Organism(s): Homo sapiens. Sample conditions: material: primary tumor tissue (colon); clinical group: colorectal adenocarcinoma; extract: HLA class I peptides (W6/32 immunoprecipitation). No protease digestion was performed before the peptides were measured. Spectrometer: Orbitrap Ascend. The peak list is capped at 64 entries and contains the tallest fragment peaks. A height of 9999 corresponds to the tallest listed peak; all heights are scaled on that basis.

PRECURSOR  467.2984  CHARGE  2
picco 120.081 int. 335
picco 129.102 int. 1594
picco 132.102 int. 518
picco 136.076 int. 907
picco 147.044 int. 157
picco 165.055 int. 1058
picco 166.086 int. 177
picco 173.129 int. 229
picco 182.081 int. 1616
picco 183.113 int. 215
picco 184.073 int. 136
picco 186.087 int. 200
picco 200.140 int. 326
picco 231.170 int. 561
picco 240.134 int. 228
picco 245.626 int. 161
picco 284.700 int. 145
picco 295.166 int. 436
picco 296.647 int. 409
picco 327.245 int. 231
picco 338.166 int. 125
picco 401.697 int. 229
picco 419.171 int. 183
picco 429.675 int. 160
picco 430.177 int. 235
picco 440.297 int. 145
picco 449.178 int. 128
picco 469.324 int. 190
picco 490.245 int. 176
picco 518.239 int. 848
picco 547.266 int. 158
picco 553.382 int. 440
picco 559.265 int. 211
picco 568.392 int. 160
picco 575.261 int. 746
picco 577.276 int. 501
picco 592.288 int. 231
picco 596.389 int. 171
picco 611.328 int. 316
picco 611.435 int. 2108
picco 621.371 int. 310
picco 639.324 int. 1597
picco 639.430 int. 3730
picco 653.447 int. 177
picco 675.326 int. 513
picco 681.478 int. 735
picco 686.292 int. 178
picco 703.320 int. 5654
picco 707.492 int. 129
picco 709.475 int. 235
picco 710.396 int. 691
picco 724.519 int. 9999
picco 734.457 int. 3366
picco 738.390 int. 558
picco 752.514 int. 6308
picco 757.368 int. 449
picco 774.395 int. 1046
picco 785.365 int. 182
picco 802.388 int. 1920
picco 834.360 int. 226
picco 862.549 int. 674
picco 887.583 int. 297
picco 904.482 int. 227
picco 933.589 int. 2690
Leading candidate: AKLRGLIY, confident, 99%
Modifications: none
Molecular formula: C44H76N12O10
Mass error: +1.6 ppm
Matched intensity: 56%
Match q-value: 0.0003
Measured neutral mass: 932.582 Da
Ions assigned:
136.076  imm Y
182.081  y1+
183.113  b2-NH3+
200.140  b2+
295.166  y2+
440.297  internal LRGL
469.324  b4+
611.435  a6+
621.371  y5+
639.430  b6+
724.519  a7+
734.457  y6+
752.514  b7+
862.549  y7+
933.589  prec+